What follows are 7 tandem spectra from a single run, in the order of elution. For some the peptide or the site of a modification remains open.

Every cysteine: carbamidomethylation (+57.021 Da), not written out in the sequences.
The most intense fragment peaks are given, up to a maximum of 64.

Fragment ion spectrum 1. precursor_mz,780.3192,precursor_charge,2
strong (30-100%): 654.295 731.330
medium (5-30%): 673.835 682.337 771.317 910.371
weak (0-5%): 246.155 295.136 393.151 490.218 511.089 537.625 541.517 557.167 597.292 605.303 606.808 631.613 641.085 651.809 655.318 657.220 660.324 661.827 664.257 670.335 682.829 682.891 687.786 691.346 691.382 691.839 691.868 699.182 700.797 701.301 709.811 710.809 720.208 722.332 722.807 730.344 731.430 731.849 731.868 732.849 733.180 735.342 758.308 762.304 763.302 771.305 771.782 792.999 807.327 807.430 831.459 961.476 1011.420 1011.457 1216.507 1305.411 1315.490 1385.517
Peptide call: AT(ph)PAQTPRS(ph)EDAR
Assignment confidence: almost certain, 98%
Other possibilities: none
Labelled peaks:
- 246.16: y2
- 490.22: y4
- 657.22: y5
- 910.37: y7
- 1011.42: y8
- 654.30: y11^2
- 1385.52: b12
- 605.30: y11-H3PO4^2
- 1216.51: b11-H3PO4
- 731.33: p-H3PO4^2
- 771.32: p-H2O^2

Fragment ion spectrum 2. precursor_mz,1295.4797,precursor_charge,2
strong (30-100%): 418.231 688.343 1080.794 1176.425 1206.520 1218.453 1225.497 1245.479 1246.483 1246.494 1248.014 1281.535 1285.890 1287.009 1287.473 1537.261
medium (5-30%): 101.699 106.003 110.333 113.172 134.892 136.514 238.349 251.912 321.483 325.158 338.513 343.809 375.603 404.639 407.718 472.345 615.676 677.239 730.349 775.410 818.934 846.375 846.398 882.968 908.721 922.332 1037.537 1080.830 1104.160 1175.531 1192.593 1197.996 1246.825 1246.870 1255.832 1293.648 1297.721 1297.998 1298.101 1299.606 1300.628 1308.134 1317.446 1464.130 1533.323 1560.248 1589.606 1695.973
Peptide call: HT(ph)PNTS(ph)DNEGSDTEVCGPNSPSK
Assignment confidence: less likely, 20%
Other possibilities: HTPNTS(ph)DNEGS(ph)DTEVCGPNSPSK, less likely, 10%; HT(ph)PNTSDNEGS(ph)DTEVCGPNSPSK, less likely, 10%; HTPNT(ph)S(ph)DNEGSDTEVCGPNSPSK, less likely, 5%
The doubt is over which residue is modified.
Labelled peaks, taking the likeliest candidate:
- 418.23: y4
- 846.38: y8
- 1175.53: y11
- 1218.45: y22-NH3^2
- 1317.45: b12-H3PO4
- 1246.48: p-H3PO4^2

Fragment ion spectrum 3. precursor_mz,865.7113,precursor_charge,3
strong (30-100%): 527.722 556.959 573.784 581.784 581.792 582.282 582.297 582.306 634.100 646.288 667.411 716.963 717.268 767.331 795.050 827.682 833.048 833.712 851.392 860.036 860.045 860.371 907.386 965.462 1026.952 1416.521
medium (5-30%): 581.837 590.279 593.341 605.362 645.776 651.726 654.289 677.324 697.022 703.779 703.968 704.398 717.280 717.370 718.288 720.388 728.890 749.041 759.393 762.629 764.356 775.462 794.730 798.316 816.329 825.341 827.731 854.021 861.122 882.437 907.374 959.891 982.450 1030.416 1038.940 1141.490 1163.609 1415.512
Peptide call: EQGT(ph)ESRSST(ph)PLPTISSSAENTR
Assignment confidence: less likely, 15%
Other possibilities: EQGTES(ph)RSST(ph)PLPTISSSAENTR, less likely, 15%; EQGT(ph)ESRSS(ph)TPLPTISSSAENTR, less likely, 10%; EQGTESRSS(ph)T(ph)PLPTISSSAENTR, less likely, 10%
The doubt is over which residue is modified.
Labelled peaks, taking the likeliest candidate:
- 590.28: y5
- 677.32: y6
- 764.36: y7
- 851.39: y8
- 581.79: y11^2
- 717.27: b12^2
- 816.33: b14^2
- 959.89: b17^2
- 1038.94: b19^2
- 651.73: b11-H2O^2
- 1415.51: b12-H2O
- 1416.52: b12-NH3
- 767.33: b14-H3PO4^2
- 907.37: b16-H2O^2
- 1030.42: b19-NH3^2
- 833.05: p-H3PO4^3
- 860.04: p-NH3^3
- 582.30: y11^2 M+1
- 860.37: p-NH3^3 M+1

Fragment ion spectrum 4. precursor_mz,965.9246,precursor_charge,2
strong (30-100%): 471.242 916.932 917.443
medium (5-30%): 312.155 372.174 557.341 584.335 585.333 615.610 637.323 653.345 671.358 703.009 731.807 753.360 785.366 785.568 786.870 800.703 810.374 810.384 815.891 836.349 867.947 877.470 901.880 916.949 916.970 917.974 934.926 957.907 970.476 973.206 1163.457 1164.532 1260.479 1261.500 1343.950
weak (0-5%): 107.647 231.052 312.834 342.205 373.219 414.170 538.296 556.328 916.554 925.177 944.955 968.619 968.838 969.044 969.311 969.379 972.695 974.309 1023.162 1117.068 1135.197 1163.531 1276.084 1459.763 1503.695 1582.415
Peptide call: IEEVLSPEGS(ph)PSKSPS(ph)K
Assignment confidence: about even, 40%
Other possibilities: IEEVLSPEGS(ph)PSKS(ph)PSK, about even, 40%; IEEVLSPEGS(ph)PS(ph)KSPSK, less likely, 5%
The doubt is over which residue is modified.
Labelled peaks, taking the likeliest candidate:
- 810.37: y7
- 1260.48: y11
- 372.17: b3
- 471.24: b4
- 584.34: b5
- 671.36: b6
- 836.35: y15-NH3^2
- 653.35: b6-H2O
- 556.33: a5
- 916.93: p-H3PO4^2

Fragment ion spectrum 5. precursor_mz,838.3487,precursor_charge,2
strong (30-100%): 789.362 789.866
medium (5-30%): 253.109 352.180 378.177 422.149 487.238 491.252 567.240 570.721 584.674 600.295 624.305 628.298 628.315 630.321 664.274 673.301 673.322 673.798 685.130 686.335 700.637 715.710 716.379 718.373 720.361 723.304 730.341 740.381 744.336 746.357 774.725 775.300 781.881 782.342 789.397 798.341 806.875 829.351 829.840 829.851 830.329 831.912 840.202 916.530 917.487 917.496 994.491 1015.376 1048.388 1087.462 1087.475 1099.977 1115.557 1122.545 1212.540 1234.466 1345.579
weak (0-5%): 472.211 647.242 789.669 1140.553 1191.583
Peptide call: TEFLHS(ph)QNSLS(ph)PR
Assignment confidence: about even, 45%
Other possibilities: TEFLHSQNS(ph)LS(ph)PR, less likely, 35%; TEFLHS(ph)QNS(ph)LSPR, less likely, 10%
The doubt is over which residue is modified.
Labelled peaks, taking the likeliest candidate:
- 1048.39: y8
- 723.30: y11^2
- 491.25: b4
- 628.32: b5
- 422.15: y3-NH3
- 1087.46: y9-H3PO4
- 789.36: p-H3PO4^2
- 829.35: p-H2O^2
- 829.84: p-NH3^2
- 789.87: p-H3PO4^2 M+1

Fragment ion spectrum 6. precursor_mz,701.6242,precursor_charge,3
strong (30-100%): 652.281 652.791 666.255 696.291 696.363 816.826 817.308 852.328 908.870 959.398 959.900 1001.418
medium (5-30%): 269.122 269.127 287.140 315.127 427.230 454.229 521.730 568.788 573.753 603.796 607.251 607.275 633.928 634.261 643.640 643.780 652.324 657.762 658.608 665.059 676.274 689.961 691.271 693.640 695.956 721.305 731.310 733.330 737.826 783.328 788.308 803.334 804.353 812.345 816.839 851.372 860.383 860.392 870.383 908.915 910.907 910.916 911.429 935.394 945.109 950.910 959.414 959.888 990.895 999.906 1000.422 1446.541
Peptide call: NATLAWDSSHSS(ph)IQNS(ph)PK
Assignment confidence: about even, 55%
Other possibilities: NATLAWDSSHS(ph)SIQNS(ph)PK, less likely, 20%; NATLAWDSS(ph)HSSIQNS(ph)PK, less likely, 10%
The doubt is over which residue is modified.
Labelled peaks, taking the likeliest candidate:
- 666.26: y11^2
- 1446.54: y12
- 852.33: y14^2
- 908.87: y15^2
- 959.40: y16^2
- 287.14: b3
- 427.23: y4-H3PO4
- 573.75: y10-H3PO4^2
- 803.33: y14-H3PO4^2
- 269.12: b3-H2O
- 454.23: b5-NH3
- 695.96: p-NH3^3
- 696.29: p-NH3^3 M+1
- 959.90: y16^2 M+1

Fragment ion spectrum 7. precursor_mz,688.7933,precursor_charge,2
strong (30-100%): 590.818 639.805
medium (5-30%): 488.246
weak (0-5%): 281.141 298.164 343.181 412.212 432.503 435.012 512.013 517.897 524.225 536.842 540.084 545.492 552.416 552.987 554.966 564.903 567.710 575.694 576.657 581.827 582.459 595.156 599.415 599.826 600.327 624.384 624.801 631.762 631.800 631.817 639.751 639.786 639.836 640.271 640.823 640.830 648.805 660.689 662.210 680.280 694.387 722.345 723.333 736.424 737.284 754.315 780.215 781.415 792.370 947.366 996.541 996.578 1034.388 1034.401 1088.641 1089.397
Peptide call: RWS(ph)IVS(ph)SPER
Assignment confidence: highly likely, 90%
Other possibilities: RWS(ph)IVSS(ph)PER, less likely, 5%
The doubt is over which residue is modified.
Labelled peaks, taking the likeliest candidate:
- 488.25: y4
- 754.32: y6
- 1034.40: y8
- 343.18: b2
- 722.35: b5
- 737.28: y6-NH3
- 412.21: b3-H3PO4
- 639.81: p-H3PO4^2
- 680.28: p-NH3^2

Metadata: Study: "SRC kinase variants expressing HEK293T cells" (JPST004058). Sample origin: Homo sapiens. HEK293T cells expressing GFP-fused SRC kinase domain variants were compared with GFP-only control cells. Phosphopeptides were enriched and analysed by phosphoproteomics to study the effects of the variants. Sample conditions: strain: HEK293T; material: cell lysate; extract: TiO2 phosphopeptide enrichment; genotype: GFP only (control). Proteins were digested with trypsin.